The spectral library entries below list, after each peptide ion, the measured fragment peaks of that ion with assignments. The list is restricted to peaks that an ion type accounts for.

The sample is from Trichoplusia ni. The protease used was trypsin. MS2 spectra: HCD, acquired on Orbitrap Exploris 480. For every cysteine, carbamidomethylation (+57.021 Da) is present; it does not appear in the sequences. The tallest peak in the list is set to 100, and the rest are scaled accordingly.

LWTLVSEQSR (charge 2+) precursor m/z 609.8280
159.0926 14 immonium W
175.1205 8 y1
187.1458 6 TL-CO internal
197.1300 4 TL-H2O internal
215.1398 5 TL internal
272.1775 28 a2
300.1729 26 b2
373.1833 4 y3-NH3
383.2119 11 b3-H2O
390.2137 5 y3
401.2217 10 b3
519.2559 6 y4
606.2885 46 y5
705.3568 46 y6
818.4415 31 y7
919.4902 100 y8
1105.5718 8 y9
Confidence: firm, 99%

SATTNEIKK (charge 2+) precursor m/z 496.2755
129.1031 15 y1-H2O
130.0872 7 y1-NH3
131.0825 100 a2
147.1138 11 y1
159.0775 57 b2
173.0936 2 AT internal
175.1091 4 TT-CO internal
185.0931 3 TT-H2O internal
203.1037 3 TT internal
216.0990 2 TN internal
242.1149 2 b3-H2O
242.1877 4 IK internal
244.0943 4 NE internal
260.1255 4 b3
275.2094 10 y2
343.1627 2 b4-H2O
345.1422 5 TNE internal
357.1786 3 NEI internal
366.7184 3 y6^2+
388.2938 4 y3
408.2369 5 y7-H2O^2+
417.2425 11 y7^2+
443.7557 3 y8-H2O^2+
446.1907 7 TTNE internal
452.7607 4 y8^2+
458.2287 2 TNEI internal
487.2725 6 precursor-H2O^2+
517.3375 3 y4
614.3598 3 y5-NH3
631.3816 14 y5
732.4299 19 y6
815.4689 2 y7-H2O
833.4782 32 y7
904.5138 2 y8
Confidence: firm, 99%

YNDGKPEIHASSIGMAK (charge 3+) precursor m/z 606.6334
129.1031 39 y1-H2O
130.0871 14 y1-NH3
136.0767 100 immonium Y
147.1140 15 y1
186.1255 7 GK internal
202.0851 3 ND-CO internal
218.1516 15 y2
227.1047 9 PE internal
230.0792 4 ND internal
250.1209 3 a2
261.0894 6 b2-NH3
278.1159 6 b2
340.1887 3 PEI internal
349.1933 4 y3
393.1436 4 b3
406.2127 7 y4
451.2357 12 y9^2+
477.2518 3 PEIH internal
514.2695 6 y15^3+
552.2831 4 y16^3+
620.8235 31 y12^2+
684.8735 3 y13^2+
693.3636 17 y7
713.3854 4 y14^2+
713.8878 5 y14^2+ isotope
726.8542 4 b14-NH3^2+
735.3555 3 b14^2+
764.4023 21 y8
770.9012 9 y15^2+
827.9191 4 y16^2+
901.4630 13 y9
917.4440 5 b8
1240.6461 16 y12
Confidence: firm, 99%

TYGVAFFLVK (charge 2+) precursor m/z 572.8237
120.0818 5 immonium F
129.1032 9 y1-H2O
130.0873 2 y1-NH3
136.0767 21 immonium Y
147.1142 5 y1
193.0988 5 YG-CO internal
219.1144 5 AF internal
221.0940 4 YG internal
228.1359 3 GVA internal
233.1654 1 FL-CO internal
237.1248 100 a2
246.1830 5 y2
261.1624 3 FL internal
265.1201 13 b2
295.1470 3 FF internal
304.1328 2 b3-H2O
322.1420 16 b3
359.2676 7 y3
366.1840 11 AFF internal
375.2068 4 GVAF internal
408.2305 4 FFL internal
465.2520 2 VAFF internal
479.2687 5 AFFL internal
506.3381 8 y4
653.4089 4 y5
724.4431 14 y6
823.5162 4 y7
880.5352 30 y8
1043.5959 2 y9
Confidence: firm, 99%